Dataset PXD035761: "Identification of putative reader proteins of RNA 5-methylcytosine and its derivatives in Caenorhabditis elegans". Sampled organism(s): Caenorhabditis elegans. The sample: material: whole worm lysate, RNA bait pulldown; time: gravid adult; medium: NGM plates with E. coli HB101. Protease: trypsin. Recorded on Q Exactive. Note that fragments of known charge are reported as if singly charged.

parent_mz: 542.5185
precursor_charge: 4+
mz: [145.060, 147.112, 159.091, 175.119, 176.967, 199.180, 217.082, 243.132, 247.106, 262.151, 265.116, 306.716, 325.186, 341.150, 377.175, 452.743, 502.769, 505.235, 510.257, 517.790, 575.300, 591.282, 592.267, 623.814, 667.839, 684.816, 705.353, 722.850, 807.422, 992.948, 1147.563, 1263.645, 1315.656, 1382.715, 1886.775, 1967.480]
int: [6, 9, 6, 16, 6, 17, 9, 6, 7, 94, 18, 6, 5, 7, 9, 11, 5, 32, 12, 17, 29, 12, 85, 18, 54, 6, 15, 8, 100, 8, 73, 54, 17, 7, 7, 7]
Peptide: HRVWLDPNEVSEISGAN[Deamidated]SR
Est. probability: 0.99
Calculated mass: 2166.0454 Da | Matched intensity: 63% | Bond coverage: 10 of 18 | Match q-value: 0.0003 | Taxon: Caenorhabditis elegans | Measured neutral mass: 2166.045 Da | Residues whose order the peaks leave open: H1-D6, N8-E9, S11-E12, G15-A16
Fragment assignments:
| m/z | ion |
|---|---|
| 145.06 | internal SG |
| 159.09 | imm. W |
| 175.12 | y1 |
| 217.08 | internal SE |
| 243.13 | internal EI |
| 262.15 | y2 |
| 377.18 | y3 |
| 452.74 | b7²⁺ |
| 505.24 | y5 |
| 592.27 | y6 |
| 623.81 | b10²⁺ |
| 705.35 | y7 |
| 722.85 | b12-H2O²⁺ |
| 807.42 | b6 |
| 1147.56 | b9 |
| 1315.66 | b11-H2O |